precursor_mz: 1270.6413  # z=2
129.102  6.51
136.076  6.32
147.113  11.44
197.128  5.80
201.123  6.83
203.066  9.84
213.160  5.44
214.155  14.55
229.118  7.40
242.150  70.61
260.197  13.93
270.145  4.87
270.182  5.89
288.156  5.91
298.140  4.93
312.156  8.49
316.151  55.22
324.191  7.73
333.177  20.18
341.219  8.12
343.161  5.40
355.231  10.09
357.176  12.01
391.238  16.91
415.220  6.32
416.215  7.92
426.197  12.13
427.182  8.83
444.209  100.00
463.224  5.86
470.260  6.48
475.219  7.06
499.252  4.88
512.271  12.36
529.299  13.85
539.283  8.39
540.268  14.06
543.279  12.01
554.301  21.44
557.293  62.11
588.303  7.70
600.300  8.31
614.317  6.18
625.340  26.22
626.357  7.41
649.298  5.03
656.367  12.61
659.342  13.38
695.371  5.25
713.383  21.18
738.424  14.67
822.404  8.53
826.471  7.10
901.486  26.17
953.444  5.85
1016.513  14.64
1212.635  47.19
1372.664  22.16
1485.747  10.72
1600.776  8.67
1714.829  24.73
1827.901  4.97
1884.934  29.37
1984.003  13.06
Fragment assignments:
y1	147.113
y2	260.197
y3	391.238
y4	554.301
y5	625.340
y6	738.424
y7	901.486
y8	1016.513
y10	1212.635
y11	1372.664
y12	1485.747
y13	1600.776
y14	1714.829
y15	1827.901
y16	1884.934
y17	1984.003
b2	203.066
b3	316.151
b4	444.209
b5	557.293
b6	656.367
b7	713.383
b8	826.471
y1-H2O	129.102
b3-H2O	298.140
b4-H2O	426.197
b4-NH3	427.182
b5-H2O	539.283
b5-NH3	540.268
b7-H2O	695.371
a3	288.156
a4	416.215
a5	529.299
internal PV	197.128
internal DI-CO	201.123
internal IV	213.160
internal IQ-CO	214.155
internal DI	229.118
internal IQ	242.150
internal IVG	270.182
internal PVD	312.156
internal QIV	341.219
internal IND	343.161
internal DIQ	357.176
internal DIQI	470.260
internal PVDY	475.219
internal PVDYL	588.303
internal PVDYLA	659.342
imm. Y	136.076
Proposed peptide: SDIQIVGINDLC(+57.02)PVDYLAYMLK 99%
Chemical formula: C114H182N26O35S2 | Mass error: -0.9 ppm | Intensity explained: 87% | Bond coverage: 19 of 21 | Observed mass: 2539.268 Da

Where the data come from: Cleaved with trypsin. For these measurements the instrument was Q Exactive HF and fragmentation was done by HCD.